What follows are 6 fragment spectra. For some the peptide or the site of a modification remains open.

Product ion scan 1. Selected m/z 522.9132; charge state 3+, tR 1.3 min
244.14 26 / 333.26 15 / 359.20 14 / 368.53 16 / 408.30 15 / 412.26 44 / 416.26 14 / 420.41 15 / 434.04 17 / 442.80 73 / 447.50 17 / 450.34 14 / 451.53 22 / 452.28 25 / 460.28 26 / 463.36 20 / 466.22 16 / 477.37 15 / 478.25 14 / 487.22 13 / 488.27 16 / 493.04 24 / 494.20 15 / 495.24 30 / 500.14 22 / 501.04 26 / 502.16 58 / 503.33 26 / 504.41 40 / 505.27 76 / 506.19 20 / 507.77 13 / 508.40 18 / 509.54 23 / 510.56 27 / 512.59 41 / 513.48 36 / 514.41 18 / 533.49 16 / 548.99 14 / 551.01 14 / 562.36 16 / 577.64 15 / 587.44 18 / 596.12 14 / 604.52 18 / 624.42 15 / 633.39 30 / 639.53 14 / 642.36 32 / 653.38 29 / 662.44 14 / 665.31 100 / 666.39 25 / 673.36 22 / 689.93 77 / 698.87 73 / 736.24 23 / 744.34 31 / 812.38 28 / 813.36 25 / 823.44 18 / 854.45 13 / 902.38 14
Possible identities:
1) GLIEEMASAYE[Methyl]DPK (prob. 90%)
Molecular formula: C68H107N15O25S | Bonds covered: 10 of 13 | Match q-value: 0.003 | Neutral mass: 1565.718 Da
Interpreted peaks:
y(5): 665.31
b(9)-H2O++: 442.80
y(12)++: 698.87
y(4): 502.16
y(7)++: 412.26
y(11)++: 642.36
b(7): 744.34
y(2): 244.14
y(4) iso1: 503.33
y(5) iso1: 666.39
y(6): 736.24
b(6): 673.36
y(7): 823.44
b(10)++: 533.49
y(10)++: 577.64
y(3): 359.20
b(9): 902.38
b(8)++: 416.26
b(12)++: 662.44

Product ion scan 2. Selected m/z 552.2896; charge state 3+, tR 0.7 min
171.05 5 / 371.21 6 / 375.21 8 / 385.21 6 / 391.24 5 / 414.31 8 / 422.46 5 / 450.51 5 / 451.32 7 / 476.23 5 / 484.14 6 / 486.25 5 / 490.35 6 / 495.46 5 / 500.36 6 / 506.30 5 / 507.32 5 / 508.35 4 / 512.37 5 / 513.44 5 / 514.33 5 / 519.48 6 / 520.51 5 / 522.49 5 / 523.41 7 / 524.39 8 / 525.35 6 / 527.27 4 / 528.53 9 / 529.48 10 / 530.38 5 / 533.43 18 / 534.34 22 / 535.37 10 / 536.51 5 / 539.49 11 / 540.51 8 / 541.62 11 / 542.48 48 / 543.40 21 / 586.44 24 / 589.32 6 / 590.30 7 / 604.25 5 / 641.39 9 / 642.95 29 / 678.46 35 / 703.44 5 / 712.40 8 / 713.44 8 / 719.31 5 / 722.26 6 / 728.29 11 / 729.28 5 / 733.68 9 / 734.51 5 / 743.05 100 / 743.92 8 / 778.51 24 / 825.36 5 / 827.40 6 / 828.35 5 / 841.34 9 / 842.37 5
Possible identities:
1) VAEAINN[Deamidated]DPAVGDKLK (prob. 50%)
2) VAEAIN[Deamidated]NDPAVGDKLK (prob. 45%)
Neutral mass: 1653.847 Da
Interpreted peaks under the best match:
y(14)++: 743.05
y(13)++: 678.46
y(12)++: 642.95
y(11)++: 586.44
y(15)++: 778.51
b(11)-H2O++: 539.49
y(10)++: 529.48
y(6)-H2O: 641.39
y(8)++: 414.31
y(7)-H2O: 712.40
b(5): 484.14
y(8): 827.40
b(4): 371.21
b(2): 171.05

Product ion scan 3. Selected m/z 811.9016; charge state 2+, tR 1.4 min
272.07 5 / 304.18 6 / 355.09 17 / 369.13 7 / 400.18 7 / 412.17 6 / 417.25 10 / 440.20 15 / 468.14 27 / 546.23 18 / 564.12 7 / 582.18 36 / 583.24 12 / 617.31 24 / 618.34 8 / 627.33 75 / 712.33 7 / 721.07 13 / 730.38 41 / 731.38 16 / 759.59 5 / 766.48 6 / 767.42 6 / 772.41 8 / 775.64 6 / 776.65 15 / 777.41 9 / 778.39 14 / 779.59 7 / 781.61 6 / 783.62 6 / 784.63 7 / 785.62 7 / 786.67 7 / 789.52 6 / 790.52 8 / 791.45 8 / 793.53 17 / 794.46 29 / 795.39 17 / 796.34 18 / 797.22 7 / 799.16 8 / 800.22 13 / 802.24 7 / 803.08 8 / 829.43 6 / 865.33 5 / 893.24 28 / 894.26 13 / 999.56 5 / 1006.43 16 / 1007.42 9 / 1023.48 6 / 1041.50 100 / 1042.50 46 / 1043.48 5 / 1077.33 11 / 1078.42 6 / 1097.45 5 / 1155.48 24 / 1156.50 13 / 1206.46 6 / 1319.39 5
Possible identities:
1) EAN[Ammonia-loss]GLNPDVLAEIER (prob. 65%)
Neutral mass: 1621.789 Da
Interpreted peaks:
y(9): 1041.50
y(9) iso1: 1042.50
y(6): 730.38
b(6): 582.18
b(9): 893.24
b(5): 468.14
y(10): 1155.48
y(5): 617.31
y(4): 546.23
b(4): 355.09
b(10): 1006.43
y(6) iso1: 731.38
a(5): 440.20
y(10) iso1: 1156.50
b(9) iso1: 894.26
b(6) iso1: 583.24
b(11): 1077.33
y(3): 417.25
b(10) iso1: 1007.42
prec-H2O++: 803.08
y(5) iso1: 618.34
y(3)-NH3: 400.18
b(6)-H2O: 564.12
y(6)-H2O: 712.33
y(9)-H2O: 1023.48
y(7): 829.43
y(2): 304.18
b(12): 1206.46
b(11) iso1: 1078.42
a(9): 865.33

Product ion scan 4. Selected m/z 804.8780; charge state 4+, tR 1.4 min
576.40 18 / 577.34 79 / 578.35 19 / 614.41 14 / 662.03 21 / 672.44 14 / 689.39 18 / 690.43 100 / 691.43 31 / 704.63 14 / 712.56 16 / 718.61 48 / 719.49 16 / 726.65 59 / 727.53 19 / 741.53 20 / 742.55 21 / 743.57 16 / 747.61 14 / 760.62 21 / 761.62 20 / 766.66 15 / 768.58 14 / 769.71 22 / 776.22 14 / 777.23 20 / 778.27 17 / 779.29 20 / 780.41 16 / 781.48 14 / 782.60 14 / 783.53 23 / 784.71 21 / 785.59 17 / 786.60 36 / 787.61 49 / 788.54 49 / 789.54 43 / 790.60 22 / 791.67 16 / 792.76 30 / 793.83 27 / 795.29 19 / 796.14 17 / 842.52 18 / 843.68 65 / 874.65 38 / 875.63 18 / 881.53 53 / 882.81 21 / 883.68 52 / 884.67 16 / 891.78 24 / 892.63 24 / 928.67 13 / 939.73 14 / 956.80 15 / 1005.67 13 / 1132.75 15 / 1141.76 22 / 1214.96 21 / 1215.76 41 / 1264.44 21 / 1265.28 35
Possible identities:
1) DIKEQEVYM[Oxidation]GEIPLMTDNGTFVIN[Deamidated]GTER (prob. 50%)
2) DIKEQEVYMGEIPLM[Oxidation]TDNGTFVIN[Deamidated]GTER (prob. 20%)
3) DIKEQEVYMGEIPLM[Oxidation]TDN[Deamidated]GTFVINGTER (prob. 10%)
Neutral mass: 3215.483 Da
Interpreted peaks under the best match:
y(6): 690.43
y(5): 577.34
b(12)++: 726.65
y(16)++: 883.68
y(6) iso1: 691.43
b(22)++: 1264.44
b(21)++: 1214.96
y(5) iso1: 578.35
b(7): 842.52
y(6)-H2O: 672.44
b(5): 614.41

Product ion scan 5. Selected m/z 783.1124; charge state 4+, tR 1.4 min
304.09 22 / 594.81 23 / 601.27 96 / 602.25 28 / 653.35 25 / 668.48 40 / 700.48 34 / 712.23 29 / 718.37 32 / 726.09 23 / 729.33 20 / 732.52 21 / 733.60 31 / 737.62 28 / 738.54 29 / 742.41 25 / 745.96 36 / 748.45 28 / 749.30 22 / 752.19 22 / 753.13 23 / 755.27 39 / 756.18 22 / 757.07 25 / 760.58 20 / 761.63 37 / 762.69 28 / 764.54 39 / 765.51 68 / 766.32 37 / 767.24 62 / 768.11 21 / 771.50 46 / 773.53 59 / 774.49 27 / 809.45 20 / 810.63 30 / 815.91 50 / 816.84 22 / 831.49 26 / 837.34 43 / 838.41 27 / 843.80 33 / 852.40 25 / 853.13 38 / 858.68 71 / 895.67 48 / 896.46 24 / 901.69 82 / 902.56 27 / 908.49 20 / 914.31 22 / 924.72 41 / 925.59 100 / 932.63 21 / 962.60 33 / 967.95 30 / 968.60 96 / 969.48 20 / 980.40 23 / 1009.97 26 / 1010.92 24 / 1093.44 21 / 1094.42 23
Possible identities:
1) LNEAEQVMDM[Dioxidation]FGDHFGLNIVHVPAEER (prob. 45%)
2) LNEAEQVM[Dioxidation]DMFGDHFGLNIVHVPAEER (prob. 45%)
Neutral mass: 3128.420 Da
Interpreted peaks under the best match:
y(5): 601.27
y(23)+++: 901.69
y(22)+++: 858.68
y(21)+++: 815.91
y(16)++: 895.67
y(7): 837.34
y(6): 700.48
y(5) iso1: 602.25
y(7) iso1: 838.41
b(13)++: 757.07
y(2): 304.09
y(14)++: 809.45

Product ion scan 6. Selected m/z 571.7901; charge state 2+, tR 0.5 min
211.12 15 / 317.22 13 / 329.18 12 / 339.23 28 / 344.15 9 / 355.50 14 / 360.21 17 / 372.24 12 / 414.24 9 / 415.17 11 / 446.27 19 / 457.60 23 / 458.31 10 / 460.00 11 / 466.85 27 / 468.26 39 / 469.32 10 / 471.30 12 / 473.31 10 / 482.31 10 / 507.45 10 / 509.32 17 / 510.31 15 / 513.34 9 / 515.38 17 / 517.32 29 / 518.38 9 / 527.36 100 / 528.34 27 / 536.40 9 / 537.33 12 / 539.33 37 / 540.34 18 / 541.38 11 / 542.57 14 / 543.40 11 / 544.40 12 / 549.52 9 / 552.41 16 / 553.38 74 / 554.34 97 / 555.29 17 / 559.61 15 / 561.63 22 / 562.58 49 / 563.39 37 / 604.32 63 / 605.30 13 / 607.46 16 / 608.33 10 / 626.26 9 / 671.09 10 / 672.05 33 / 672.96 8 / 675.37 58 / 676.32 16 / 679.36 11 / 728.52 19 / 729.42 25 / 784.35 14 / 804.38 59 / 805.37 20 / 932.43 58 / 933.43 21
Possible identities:
1) [Delta:H(2)C(2)]-LAQEASAEAAR (prob. 80%)
Neutral mass: 1141.566 Da
Interpreted peaks:
y(6): 604.32
y(8): 804.38
y(9): 932.43
y(7): 675.37
prec-H2O++: 562.58
b(4): 468.26
b(5): 539.33
y(5): 517.32
b(3): 339.23
y(9)++: 466.85
y(9) iso1: 933.43
y(8) iso1: 805.37
y(4): 446.27
b(5) iso1: 540.34
y(7) iso1: 676.32
b(2): 211.12
y(3): 317.22
y(6) iso1: 605.30
b(7)-H2O: 679.36
b(4) iso1: 469.32
b(6): 626.26
y(5) iso1: 518.38

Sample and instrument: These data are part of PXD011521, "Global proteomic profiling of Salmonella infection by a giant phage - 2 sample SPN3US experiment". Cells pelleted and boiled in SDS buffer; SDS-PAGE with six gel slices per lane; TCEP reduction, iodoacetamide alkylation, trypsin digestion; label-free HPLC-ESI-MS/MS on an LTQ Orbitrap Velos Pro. enzyme=trypsin. Data acquired on LTQ Orbitrap Velos. Expect fragment mass errors of up to 0.5 m/z.